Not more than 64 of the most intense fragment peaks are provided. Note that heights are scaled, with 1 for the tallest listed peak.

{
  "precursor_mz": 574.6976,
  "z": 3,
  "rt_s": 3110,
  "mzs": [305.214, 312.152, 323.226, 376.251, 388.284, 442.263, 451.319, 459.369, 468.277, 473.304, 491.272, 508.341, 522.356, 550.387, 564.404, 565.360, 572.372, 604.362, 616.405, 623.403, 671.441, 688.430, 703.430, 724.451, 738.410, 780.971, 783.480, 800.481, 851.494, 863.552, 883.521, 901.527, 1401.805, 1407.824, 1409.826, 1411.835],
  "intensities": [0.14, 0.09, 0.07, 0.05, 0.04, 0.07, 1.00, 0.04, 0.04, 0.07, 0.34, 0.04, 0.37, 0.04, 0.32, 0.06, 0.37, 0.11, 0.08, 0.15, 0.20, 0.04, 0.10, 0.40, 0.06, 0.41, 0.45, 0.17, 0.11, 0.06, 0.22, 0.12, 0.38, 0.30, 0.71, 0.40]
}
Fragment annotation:
* 451.319 = y1 +K(+304.21)
* 564.404 = y2 +I
* 863.552 = y5 +EAV
* 616.405 = y8++ +LVR
* 376.251 = b1 +(+304.21)-A
* 491.272 = b2 +D
* 604.362 = b3 +L
* 703.430 = b4 +V
* 305.214 = whole tag
Best candidate: (+304.21)-ADLVREAVIK(+304.21), secure, 99%
Modified residues: a TMTpro tag on the N-terminus and a TMTpro tag on K10
Elemental formula: C65[13C]14H138N16[15N]4O21
Theoretical neutral mass: 1721.0697 Da
Explained intensity: 29%
Cleavages seen: 7 of 9
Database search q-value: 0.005
From protein: RAB11-binding protein RELCH (RELCH, Q9P260)
Protein's organism: Homo sapiens
Precursor neutral mass: 1721.071 Da
Residues whose order the peaks leave open: E6-V8

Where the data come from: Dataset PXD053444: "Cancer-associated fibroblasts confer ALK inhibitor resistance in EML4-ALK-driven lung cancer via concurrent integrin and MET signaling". The specimen is from Homo sapiens. The study asks how cancer-associated fibroblasts make EML4-ALK-driven non-small cell lung cancer cells resistant to ALK kinase inhibitors. Cell-type-specific labelling with amino acid precursors (CTAP) was combined with TMTpro 16-plex expression proteomics to compare cancer cells in monoculture and in coculture with fibroblasts, treated with vehicle (DMSO) or an ALK inhibitor, with 4 replicates each. All runs here are high-pH fractions of one multiplexed pool. Experimental condition: run type: fraction series; extract: whole proteome (no phospho-enrichment); tmt channels: vehicle (DMSO) or ALK inhibitor (AL1), monoculture or coculture with fibroblasts, 4 replicates each; fraction: 17. Digestion of the proteins employed trypsin. Acquisition was done on Q Exactive.